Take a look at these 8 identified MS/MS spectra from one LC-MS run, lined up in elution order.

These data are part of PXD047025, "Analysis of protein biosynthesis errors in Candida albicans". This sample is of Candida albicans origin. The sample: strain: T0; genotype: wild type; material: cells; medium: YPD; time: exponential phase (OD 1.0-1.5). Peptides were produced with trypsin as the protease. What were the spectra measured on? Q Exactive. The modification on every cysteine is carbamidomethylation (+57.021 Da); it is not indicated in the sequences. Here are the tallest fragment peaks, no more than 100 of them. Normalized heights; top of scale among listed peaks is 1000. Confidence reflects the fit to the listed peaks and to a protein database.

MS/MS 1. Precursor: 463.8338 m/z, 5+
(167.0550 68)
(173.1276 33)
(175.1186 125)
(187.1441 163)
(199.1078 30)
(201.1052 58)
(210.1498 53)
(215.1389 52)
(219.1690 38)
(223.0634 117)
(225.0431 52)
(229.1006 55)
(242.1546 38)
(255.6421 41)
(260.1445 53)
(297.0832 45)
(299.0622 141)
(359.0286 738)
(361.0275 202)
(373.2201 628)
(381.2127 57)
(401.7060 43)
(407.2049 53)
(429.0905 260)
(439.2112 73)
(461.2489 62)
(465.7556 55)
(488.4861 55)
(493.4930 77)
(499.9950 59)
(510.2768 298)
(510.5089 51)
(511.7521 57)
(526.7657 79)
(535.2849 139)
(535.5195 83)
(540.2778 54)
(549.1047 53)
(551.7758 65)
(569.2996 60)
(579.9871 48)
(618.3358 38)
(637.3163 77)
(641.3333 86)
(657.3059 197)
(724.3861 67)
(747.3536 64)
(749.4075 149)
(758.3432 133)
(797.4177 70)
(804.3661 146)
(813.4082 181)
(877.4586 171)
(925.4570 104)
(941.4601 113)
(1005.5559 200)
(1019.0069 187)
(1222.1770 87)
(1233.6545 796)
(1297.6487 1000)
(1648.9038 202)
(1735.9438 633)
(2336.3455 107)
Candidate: ITGGNDKQGFPMKQGVM(ox)HPTR 90%
Annotation:
  175.1186 y1+
  187.1441 a2+
  215.1389 b2+
  255.6421 y4++
  373.2201 y3+
  407.2049 y7++
  461.2489 internal-KQGF
  510.2768 y4+
  526.7657 y9-NH3++
  535.2849 y9++
  657.3059 y5+
  749.4075 y7-CH4SO+
  813.4082 y7+
  877.4586 y8-CH4SO+
  941.4601 y8+
  1005.5559 y9-CH4SO+
  1233.6545 y11-CH4SO+
  1297.6487 y11+

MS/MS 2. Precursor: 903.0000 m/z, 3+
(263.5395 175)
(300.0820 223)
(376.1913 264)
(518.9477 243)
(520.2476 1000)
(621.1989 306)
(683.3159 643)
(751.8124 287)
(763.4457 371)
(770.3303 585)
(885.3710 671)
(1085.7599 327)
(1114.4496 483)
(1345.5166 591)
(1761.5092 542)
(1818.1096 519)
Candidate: GNDSYGSSNDDSYGSSNDDSYGSSNR 90%
Annotation:
  376.1913 y3+
  520.2476 y5+
  683.3159 y6+
  770.3303 y7+
  885.3710 y8+
  1114.4496 y10+
  1345.5166 y13+

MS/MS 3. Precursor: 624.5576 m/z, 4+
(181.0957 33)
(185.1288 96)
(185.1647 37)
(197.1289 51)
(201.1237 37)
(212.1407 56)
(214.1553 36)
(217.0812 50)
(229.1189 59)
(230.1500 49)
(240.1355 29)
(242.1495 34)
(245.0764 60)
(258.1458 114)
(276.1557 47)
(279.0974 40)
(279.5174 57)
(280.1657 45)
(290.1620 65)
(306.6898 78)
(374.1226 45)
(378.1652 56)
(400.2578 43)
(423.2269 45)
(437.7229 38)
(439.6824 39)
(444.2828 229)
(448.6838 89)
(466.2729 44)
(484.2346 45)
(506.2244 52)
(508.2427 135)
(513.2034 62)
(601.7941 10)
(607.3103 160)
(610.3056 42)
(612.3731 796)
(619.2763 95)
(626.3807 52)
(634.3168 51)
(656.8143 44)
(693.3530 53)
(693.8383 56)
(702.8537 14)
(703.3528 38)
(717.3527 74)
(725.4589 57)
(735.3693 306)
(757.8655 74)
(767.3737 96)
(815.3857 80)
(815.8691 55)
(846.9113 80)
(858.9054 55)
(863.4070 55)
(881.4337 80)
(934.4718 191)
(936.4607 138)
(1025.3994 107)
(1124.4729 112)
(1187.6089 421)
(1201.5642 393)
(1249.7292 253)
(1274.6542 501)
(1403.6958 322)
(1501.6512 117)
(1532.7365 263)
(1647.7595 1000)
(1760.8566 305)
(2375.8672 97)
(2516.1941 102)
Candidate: TKYDVQIDEESPRPGQQTFEK 99%
Annotation:
  201.1237 internal-ID-CO
  212.1407 b2-H2O+
  214.1553 internal-QI-CO
  217.0812 internal-ES
  229.1189 internal-ID
  230.1500 b2+
  242.1495 internal-QI
  245.0764 internal-DE
  258.1458 y2-H2O+
  276.1557 y2+
  279.0974 internal-YD
  374.1226 internal-DEE
  378.1652 internal-YDV
  423.2269 y3+
  506.2244 internal-YDVQ
  508.2427 b4+
  607.3103 b5+
  634.3168 y5-H2O+
  693.3530 y12-H2O++
  693.8383 y12-NH3++
  717.3527 b6-H2O+
  735.3693 b6+
  757.8655 y13-H2O++
  815.3857 y14-H2O++
  815.8691 y14-NH3++
  934.4718 y8+
  1187.6089 y10+
  1274.6542 y11+
  1403.6958 y12+
  1532.7365 y13+
  1647.7595 y14+
  1760.8566 y15+

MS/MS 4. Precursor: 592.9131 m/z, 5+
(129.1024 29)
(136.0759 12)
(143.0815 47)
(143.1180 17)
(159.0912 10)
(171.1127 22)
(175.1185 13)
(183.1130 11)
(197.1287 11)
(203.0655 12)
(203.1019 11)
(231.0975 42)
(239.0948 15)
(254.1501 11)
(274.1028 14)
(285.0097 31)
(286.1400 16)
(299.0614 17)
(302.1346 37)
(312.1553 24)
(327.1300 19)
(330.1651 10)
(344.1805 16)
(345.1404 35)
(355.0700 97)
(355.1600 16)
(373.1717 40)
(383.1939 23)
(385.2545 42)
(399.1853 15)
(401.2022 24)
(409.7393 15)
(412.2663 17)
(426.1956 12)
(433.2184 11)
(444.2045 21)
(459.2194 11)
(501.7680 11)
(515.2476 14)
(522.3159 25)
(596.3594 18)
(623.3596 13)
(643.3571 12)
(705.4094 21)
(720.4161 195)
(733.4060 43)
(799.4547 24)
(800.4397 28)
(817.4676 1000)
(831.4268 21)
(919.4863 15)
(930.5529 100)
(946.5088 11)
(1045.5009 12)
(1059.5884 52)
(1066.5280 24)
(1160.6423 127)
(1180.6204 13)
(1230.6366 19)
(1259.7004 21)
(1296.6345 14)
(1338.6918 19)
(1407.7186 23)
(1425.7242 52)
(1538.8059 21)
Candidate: RLAAPSHWM(ox)LDKLSGTYAPRPSAGPHK 90%
Annotation:
  129.1024 y1-H2O+
  136.0759 immonium Y
  159.0912 immonium W
  412.2663 b4+
  596.3594 b6+
  733.4060 b7+
  831.4268 b15-H2O++
  919.4863 b8+
  946.5088 y9+
  1066.5280 b9+
  1180.6204 y11+
  1230.6366 b11-CH4SO+
  1338.6918 y13+
  1407.7186 b26++
  1425.7242 y14+
  1538.8059 y15+
Further peaks fit a co-eluting peptide: AASDVAVTELPPTHPIR, charge 3, m/z 591.99; its peaks: b2+ 143.0815, y1+ 175.1185, b4+ 345.1404, y3+ 385.2545, b6+ 515.2476, y4+ 522.3159, y5+ 623.3596, y6+ 720.4161, y7+ 817.4676, y8+ 930.5529, y9+ 1059.5884, y10+ 1160.6423

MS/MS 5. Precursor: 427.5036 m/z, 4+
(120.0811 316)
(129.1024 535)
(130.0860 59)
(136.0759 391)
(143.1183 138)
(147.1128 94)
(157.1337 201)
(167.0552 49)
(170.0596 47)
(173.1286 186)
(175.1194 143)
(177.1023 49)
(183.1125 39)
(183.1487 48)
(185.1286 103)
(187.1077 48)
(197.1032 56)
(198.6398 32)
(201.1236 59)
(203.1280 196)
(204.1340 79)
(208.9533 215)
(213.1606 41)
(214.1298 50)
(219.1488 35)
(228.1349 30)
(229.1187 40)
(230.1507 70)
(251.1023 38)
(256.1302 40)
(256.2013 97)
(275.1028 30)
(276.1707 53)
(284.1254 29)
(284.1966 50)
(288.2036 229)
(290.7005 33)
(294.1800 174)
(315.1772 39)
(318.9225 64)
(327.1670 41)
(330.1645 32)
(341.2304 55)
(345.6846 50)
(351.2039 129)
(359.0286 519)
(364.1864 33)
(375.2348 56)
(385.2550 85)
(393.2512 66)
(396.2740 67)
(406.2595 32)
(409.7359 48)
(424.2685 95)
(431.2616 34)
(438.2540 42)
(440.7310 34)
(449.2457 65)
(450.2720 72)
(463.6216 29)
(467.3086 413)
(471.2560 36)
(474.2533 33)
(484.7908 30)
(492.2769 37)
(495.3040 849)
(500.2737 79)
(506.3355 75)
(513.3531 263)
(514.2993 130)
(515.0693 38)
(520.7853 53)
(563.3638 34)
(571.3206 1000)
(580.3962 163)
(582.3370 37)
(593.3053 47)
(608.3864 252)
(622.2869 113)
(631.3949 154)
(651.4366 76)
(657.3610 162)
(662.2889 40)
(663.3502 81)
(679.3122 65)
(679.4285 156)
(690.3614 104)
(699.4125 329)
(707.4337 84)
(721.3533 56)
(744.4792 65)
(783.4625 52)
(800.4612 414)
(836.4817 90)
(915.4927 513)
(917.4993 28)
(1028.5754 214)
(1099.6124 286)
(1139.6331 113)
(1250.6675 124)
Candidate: GRPLAIALDTKGPEIR 99%
Annotation:
  175.1194 y1+
  197.1032 b2-NH3+
  214.1298 b2+
  284.1254 internal-GPE
  288.2036 y2+
  330.1645 internal-LDT
  396.2740 a4+
  406.2595 b4-H2O+
  424.2685 b4+
  449.2457 y8-H2O++
  467.3086 a5+
  495.3040 b5+
  514.2993 y4+
  571.3206 y5+
  580.3962 a6+
  608.3864 b6+
  679.4285 b7+
  699.4125 y6+
  800.4612 y7+
  915.4927 y8+
  1028.5754 y9+
  1099.6124 y10+

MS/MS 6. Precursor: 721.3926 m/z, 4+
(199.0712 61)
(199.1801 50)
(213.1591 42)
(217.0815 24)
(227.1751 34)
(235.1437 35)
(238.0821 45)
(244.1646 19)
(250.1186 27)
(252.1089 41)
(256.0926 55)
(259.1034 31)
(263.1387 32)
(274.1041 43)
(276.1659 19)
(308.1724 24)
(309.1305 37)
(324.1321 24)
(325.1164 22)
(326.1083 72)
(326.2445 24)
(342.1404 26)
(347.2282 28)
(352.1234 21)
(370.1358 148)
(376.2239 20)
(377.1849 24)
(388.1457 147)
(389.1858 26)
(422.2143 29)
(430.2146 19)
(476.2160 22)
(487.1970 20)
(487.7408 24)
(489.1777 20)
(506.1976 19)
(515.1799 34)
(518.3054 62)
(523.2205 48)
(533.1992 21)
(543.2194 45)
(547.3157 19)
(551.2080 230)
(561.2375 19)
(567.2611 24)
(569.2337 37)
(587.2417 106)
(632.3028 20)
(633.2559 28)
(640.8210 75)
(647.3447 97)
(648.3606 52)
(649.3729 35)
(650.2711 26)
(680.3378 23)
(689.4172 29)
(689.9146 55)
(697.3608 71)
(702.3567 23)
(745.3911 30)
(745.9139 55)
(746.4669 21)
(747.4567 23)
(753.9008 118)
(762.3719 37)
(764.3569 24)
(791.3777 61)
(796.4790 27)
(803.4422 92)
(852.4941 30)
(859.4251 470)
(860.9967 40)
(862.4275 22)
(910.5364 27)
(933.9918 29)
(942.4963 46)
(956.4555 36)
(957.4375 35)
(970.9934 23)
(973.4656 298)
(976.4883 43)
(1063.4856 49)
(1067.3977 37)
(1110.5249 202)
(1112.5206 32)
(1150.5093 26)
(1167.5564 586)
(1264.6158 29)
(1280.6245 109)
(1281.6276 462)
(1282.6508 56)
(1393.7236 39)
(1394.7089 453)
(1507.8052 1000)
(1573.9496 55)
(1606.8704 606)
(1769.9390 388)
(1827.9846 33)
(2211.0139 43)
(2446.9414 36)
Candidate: LGTLVHKKTSAVAALTEVNSADEAELSK 90%
Annotation:
  244.1646 a3+
  347.2282 y3+
  547.3157 y5+
  689.4172 b14++
  791.3777 y7+
  796.4790 b16++
  852.4941 b17-NH3++
  860.9967 b17++
  862.4275 y8+
  910.5364 b18++
  1063.4856 y10+
  1573.9496 b16-H2O+

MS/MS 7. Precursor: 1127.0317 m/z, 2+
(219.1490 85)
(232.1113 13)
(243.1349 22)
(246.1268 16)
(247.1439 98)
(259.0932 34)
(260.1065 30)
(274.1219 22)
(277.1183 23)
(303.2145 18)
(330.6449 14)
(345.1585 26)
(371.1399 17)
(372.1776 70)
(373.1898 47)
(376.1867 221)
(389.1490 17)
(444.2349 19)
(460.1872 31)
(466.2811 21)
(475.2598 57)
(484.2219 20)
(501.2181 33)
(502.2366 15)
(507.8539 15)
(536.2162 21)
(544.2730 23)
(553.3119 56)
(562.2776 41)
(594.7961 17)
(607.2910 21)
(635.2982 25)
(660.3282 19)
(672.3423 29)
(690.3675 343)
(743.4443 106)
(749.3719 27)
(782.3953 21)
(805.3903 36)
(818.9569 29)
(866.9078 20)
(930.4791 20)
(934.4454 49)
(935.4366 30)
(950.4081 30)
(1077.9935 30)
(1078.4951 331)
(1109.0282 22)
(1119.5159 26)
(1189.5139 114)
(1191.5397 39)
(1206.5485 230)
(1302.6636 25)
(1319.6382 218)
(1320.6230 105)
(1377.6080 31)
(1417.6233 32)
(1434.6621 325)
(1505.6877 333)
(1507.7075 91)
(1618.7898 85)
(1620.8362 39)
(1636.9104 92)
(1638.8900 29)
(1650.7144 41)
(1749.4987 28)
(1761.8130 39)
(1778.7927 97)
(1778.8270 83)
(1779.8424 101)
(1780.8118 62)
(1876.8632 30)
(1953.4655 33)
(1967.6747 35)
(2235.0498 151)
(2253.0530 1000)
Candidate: VFEVCLADLQGSEDHSYRK 99%
Annotation:
  219.1490 a2+
  232.1113 internal-VC-CO
  246.1268 internal-CL-CO
  247.1439 b2+
  260.1065 internal-VC
  274.1219 internal-CL
  277.1183 internal-FE
  303.2145 y2+
  345.1585 internal-CLA
  371.1399 internal-EVC-H2O
  373.1898 internal-VCL
  376.1867 b3+
  389.1490 internal-EVC
  460.1872 internal-CLAD
  466.2811 y3+
  475.2598 b4+
  502.2366 internal-EVCL
  536.2162 internal-FEVC
  553.3119 y4+
  607.2910 a5+
  635.2982 b5+
  660.3282 y11++
  690.3675 y5+
  805.3903 y6+
  934.4454 b8+
  1078.4951 y9+
  1189.5139 y10-NH3+
  1206.5485 y10+
  1319.6382 b12+
  1417.6233 y12-NH3+
  1434.6621 y12+
  1505.6877 y13+
  1618.7898 y14+
  1761.8130 y15-NH3+
  1778.8270 y15+
  1779.8424 y15+ M+1

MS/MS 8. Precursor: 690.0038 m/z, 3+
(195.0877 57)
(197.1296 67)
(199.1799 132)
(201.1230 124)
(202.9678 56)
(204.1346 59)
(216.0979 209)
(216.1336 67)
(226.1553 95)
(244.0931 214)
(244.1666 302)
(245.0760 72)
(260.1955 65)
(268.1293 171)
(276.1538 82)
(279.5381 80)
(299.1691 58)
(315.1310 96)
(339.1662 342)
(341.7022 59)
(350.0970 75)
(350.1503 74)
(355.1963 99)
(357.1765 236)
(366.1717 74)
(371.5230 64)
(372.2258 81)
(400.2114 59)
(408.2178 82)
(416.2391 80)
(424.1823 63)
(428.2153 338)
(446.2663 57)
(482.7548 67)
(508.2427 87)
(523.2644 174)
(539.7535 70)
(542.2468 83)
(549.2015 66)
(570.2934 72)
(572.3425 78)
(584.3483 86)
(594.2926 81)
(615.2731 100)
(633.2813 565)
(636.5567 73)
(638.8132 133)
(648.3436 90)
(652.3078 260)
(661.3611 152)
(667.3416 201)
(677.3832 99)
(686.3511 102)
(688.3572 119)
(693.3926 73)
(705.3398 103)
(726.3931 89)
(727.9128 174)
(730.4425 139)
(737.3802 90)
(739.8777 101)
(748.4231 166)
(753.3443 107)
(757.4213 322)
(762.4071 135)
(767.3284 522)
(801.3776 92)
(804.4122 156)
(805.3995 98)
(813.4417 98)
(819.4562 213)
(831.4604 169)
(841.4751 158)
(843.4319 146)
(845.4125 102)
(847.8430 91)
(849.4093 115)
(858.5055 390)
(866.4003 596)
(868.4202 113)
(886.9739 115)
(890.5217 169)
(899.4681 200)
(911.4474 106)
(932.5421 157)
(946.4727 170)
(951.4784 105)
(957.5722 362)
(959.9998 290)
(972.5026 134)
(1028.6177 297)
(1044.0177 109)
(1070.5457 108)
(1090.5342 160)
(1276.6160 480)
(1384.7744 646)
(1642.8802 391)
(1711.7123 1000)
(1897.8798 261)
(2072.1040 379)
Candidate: GINSSYAVWNDVTGKAEEK 90%
Annotation:
  268.1293 b3-NH3+
  276.1538 y2+
  638.8132 y11++
  661.3611 y6+
  688.3572 y12++
  762.4071 y7+
  805.3995 y14++
  1090.5342 y10+
  1276.6160 y11+
  1897.8798 y17+